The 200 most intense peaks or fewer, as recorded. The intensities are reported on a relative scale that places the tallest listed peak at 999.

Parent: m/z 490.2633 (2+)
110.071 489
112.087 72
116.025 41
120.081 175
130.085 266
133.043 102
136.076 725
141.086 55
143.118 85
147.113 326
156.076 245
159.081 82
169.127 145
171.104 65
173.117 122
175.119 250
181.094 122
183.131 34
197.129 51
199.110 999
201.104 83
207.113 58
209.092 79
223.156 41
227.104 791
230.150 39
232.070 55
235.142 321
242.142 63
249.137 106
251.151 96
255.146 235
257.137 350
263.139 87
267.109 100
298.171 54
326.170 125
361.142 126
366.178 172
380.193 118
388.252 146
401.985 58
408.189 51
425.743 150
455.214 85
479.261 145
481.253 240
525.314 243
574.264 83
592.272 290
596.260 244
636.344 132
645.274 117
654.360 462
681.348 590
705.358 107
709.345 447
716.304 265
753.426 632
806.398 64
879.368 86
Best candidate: (+26)-EAVEHLQK
How sure: 55%
Not ruled out: none
Neutral mass: 978.512 Da
Peak assignments: y1 at 147.113 | y3 at 388.252 | y4 at 525.314 | y5 at 654.360 | y6 at 753.426 | b2 at 227.104 | b3 at 326.170 | b4 at 455.214 | b5 at 592.272 | b6 at 705.358 | y1-NH3 at 130.085 | y5-H2O at 636.344 | b2-H2O at 209.092 | b5-H2O at 574.264 | a2 at 199.110 | a3 at 298.171 | parent-H2O²⁺ at 481.253 | internal HL-CO at 223.156 | internal HL at 251.151 | internal EH at 267.109 | internal VEH at 366.178 | internal EHL at 380.193 | internal VEHL at 479.261 | H immonium at 110.071

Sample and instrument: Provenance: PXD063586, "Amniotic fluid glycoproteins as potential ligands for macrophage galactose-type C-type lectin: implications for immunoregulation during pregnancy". Organism of origin: Homo sapiens. Sample details: material: amniotic fluid. The protease here was trypsin. Note that the instrument was Orbitrap Exploris 480.